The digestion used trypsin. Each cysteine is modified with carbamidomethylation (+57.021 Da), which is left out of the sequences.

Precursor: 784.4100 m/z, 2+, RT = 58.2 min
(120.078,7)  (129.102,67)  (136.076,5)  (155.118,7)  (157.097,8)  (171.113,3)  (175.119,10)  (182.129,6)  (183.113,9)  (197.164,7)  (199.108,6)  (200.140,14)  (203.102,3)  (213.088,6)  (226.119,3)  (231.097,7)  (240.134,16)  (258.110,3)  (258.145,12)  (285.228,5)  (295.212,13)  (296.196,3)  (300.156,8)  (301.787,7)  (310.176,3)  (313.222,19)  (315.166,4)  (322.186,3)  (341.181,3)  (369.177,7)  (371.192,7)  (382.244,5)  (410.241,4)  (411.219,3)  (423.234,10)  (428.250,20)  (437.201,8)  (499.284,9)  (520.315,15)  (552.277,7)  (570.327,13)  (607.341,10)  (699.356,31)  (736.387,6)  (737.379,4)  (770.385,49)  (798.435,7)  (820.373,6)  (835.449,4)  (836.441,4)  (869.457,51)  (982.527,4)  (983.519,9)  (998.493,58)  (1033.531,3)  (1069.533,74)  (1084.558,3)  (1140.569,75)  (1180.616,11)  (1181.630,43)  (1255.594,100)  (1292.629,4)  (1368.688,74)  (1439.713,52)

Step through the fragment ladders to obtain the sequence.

The precursor at m/z 784.4100 with charge 2+ has a neutral mass of 1566.805 Da.

The y series goes from the C-terminus, and its starting value is water plus a proton (19.018):
y1 175.119: +156.101 = R
y2 322.186: +147.067 = F
y3 423.234: +101.048 = T
y4 552.277: +129.043 = E
y6 770.385: +218.108 = a gap that fits A + F (order open)
y8 998.493: +228.108 = a gap that fits D + L/I, or E + V, or M + P (order open)
y9 1069.533: +71.040 = A
y10 1140.569: +71.036 = A
y11 1255.594: +115.025 = D
y12 1368.688: +113.094 = L/I
y13 1439.713: +71.025 = A
From: last y ion; to: whole peptide (MH+); difference: 128.10 = K

Beginning at a proton (1.007), read the b ions from the N-terminus:
b2 200.140: +199.133 = a gap that fits A + K (order open)
b3 313.222: +113.082 = L/I
b4 428.250: +115.028 = D
b5 499.284: +71.034 = A
b6 570.327: +71.043 = A
b7 699.356: +129.029 = E
b8 798.435: +99.079 = V

The steps fix KALDAAEV<gap 218.108>ETFR, where a mass stands for residues that they leave open. Any L could be I.

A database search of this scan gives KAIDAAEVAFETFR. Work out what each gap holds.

The gap of 218.108 is AF, calculated 218.106.
Calculated mass 1566.804 Da; observed 1566.805 Da.

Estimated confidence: 0.99
Matched peaks: internal VA (171.113), y1 (175.119), b2-H2O (182.129), b2-NH3 (183.113), b2 (200.140), internal ET-CO (203.102), internal ET-H2O (213.088), internal ET (231.097), internal DAA (258.110), a3 (285.228), b3-H2O (295.212), b3-NH3 (296.196), internal AID (300.156), b3 (313.222), y2 (322.186), b7-H2O(2+) (341.181), internal AIDA (371.192), b4-H2O (410.241), b4-NH3 (411.219), y3 (423.234), b4 (428.250), b5 (499.284), y4 (552.277), b6 (570.327), b7 (699.356), y6 (770.385), b8 (798.435), y8 (998.493), y9 (1069.533), y10 (1140.569), y11 (1255.594), y12 (1368.688), y13 (1439.713)
Likely also present: GVTEPTFVESPLYK/2 at m/z 783.91, with b2 (157.097), b3 (258.145), y2 (310.176), y4 (520.315), y5 (607.341), y6 (736.387), y7 (835.449), y8 (982.527), y10 (1180.616)